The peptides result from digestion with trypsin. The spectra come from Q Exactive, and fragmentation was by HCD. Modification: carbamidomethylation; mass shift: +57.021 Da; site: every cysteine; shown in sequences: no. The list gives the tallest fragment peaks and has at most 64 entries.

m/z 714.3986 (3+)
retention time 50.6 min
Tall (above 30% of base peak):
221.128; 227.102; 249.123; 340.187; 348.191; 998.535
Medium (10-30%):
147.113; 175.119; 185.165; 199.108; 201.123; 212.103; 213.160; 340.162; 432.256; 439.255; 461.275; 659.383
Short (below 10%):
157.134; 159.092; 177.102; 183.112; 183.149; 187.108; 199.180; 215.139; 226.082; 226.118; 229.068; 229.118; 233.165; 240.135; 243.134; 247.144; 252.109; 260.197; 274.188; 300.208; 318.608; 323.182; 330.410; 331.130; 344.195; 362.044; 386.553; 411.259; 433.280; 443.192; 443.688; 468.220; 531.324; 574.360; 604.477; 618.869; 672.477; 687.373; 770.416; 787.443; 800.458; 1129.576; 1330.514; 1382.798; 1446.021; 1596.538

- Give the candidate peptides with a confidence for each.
  TFVIIPELVMPNQQVASVR
Conf.: 0.99

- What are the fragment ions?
  175.119 -> y1, 274.188 -> y2, 432.256 -> y4, 531.324 -> y5, 659.383 -> y6, 787.443 -> y7, 998.535 -> y9, 1129.576 -> y10, 249.123 -> b2, 348.191 -> b3, 461.275 -> b4, 574.360 -> b5, 800.458 -> b7, 344.195 -> y3-17, 770.416 -> y7-17, 221.128 -> a2, 433.280 -> a4, 185.165 -> VI-28 internal, 187.108 -> SV internal, 199.108 -> PE-28 internal, 212.103 -> PN internal, 213.160 -> VI internal, 215.139 -> EL-28 internal, 227.102 -> PE internal, 243.134 -> EL internal, 247.144 -> FV internal, 340.162 -> PNQ internal, 340.187 -> IPE internal, 439.255 -> PELV internal, 468.220 -> PNQQ internal